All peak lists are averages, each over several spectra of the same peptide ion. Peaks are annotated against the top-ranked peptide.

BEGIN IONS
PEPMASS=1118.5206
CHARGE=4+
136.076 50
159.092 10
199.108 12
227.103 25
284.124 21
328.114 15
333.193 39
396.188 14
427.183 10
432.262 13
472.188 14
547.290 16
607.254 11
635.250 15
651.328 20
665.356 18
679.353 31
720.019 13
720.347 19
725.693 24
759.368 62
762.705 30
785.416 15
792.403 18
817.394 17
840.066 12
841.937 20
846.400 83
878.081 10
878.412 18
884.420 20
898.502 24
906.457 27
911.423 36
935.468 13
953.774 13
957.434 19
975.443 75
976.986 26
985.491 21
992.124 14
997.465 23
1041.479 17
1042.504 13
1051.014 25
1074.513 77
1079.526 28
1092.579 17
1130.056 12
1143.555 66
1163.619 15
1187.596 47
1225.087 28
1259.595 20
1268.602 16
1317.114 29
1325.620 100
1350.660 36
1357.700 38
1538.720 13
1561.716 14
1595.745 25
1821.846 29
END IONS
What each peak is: 333.193 (y2 +WK), 432.262 (y3 +V), 547.290 (y4 +D), 759.368 (y6 +PD), 846.400 (y7 +S), 975.443 (y8 +E), 1074.513 (y9 +V), 1187.596 (y10 +L), 1350.660 (y11 +Y), 1538.720 (y13 +GM), 1595.745 (y14 +G), 1821.846 (y16 +PE), 911.423 (y16++), 785.416 (b7), 898.502 (b8 +I), 1092.579 (b10 +GH), 1163.619 (b11 +A), 1357.700 (b13 +GH), 679.353 (b13++), 792.403 (b15++ +PE), 841.937 (b16++ +V), 906.457 (b17++ +E), 985.491 (b19++ +GT), 1051.014 (b20++ +M), 1079.526 (b21++ +G), 720.019 (b21+++), 1143.555 (b22++ +Q), 762.705 (b22+++), 1225.087 (b23++ +Y), 1268.602 (b24++ +S), 1325.620 (b25++ +N), 997.465 (b29+++), 957.434 (y8-H2O), 976.986 (b19-NH3++), 1042.504 (b20-NH3++), 1259.595 (b24-H2O++), 1317.114 (b25-NH3++), 199.108 (PE-CO internal), 227.103 (PE internal), 284.124 (PEG internal), 328.114 (PDD internal), 427.183 (PDDV internal), 472.188 (PEGGM internal), 635.250 (PEGGMY internal), 136.076 (Y immonium), 159.092 (W immonium), 720.347 (b21+++ isotope)
Leading candidate: RGEESILIGHAGHPEVEGTMGQYSNPEGGMYLVESPDDVWK
Conf.: 99%
Mods: none | Bonds covered: 27 of 40 | Taxon: Escherichia coli

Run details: Sampled organism(s): Escherichia coli. Fragmented by HCD.